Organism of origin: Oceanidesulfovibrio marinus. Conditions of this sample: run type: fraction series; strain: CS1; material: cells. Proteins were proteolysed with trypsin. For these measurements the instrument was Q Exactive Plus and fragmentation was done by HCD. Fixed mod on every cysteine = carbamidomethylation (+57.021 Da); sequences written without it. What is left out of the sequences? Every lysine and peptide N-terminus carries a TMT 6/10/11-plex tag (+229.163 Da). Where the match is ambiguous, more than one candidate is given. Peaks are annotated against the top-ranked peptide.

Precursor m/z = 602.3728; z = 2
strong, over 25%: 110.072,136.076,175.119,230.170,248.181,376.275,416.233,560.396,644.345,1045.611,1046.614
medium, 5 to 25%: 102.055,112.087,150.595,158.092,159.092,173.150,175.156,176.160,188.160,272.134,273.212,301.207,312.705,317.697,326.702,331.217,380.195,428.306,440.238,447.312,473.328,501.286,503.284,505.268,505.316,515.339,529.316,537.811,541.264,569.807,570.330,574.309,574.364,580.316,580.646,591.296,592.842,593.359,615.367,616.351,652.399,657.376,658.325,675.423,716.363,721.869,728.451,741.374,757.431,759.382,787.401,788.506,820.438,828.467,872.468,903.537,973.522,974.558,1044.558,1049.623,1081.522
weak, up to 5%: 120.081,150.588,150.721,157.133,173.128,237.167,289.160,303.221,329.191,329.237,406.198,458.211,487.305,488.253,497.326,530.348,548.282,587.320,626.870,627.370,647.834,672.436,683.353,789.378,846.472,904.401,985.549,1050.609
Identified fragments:
230.170	intact tag
273.212	a1
301.207	b1
376.275	y1
416.233	b2
447.312	y2
529.316	b3
560.396	y3
616.351	a4
644.345	b4
675.423	y4
757.431	b5
788.506	y5
828.467	b6
903.537	y6
Call: ADIDLAK
Estimated confidence: 99%
Molecular formula: C48[13C]8H96N10[15N]2O16
Calculated monoisotopic mass: 1202.7276 Da
Share of listed intensity explained: 36%
Bonds covered: 6 of 6
Protein match: Amino acid ABC transporter substrate-binding protein (DQK91_19230, A0A6P1ZBH2)
Residues: 21-27
Organism: Oceanidesulfovibrio marinus
Cleavage: one end was not made by the enzyme